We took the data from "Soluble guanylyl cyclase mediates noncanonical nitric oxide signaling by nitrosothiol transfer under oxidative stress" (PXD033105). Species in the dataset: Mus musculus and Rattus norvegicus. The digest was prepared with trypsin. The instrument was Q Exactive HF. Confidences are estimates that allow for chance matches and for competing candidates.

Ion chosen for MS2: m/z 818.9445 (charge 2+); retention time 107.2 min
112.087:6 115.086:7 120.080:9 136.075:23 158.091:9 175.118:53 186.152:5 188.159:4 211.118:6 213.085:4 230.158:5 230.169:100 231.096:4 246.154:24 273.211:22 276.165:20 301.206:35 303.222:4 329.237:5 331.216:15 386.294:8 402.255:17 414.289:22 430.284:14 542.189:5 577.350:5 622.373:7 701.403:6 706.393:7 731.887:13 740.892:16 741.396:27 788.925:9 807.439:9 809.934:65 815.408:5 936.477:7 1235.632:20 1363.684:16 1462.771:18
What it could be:
1) [TMT6plex]-ALYETELADARR, 99%
Formula: C68[13C]4H118N19[15N]O23
Mass error: -2.4 ppm
Explained intensity: 71%
Bond coverage: 9 of 11
Order not fixed by the main ion series: L7-D9
Fragment annotation: 112.087 -> immonium R-NH3; 136.075 -> immonium Y; 158.091 -> y1-NH3; 175.118 -> y1; 213.085 -> int ET-H2O; 230.169 -> intact tag; 231.096 -> int ET; 273.211 -> a1; 301.206 -> b1; 331.216 -> y2; 386.294 -> a2; 402.255 -> y3; 414.289 -> b2; 577.350 -> b3; 701.403 -> y6; 706.393 -> b4; 731.887 -> b11(2+); 807.439 -> b5; 809.934 -> p-H2O(2+); 936.477 -> b6; 1235.632 -> b9; 1462.771 -> b11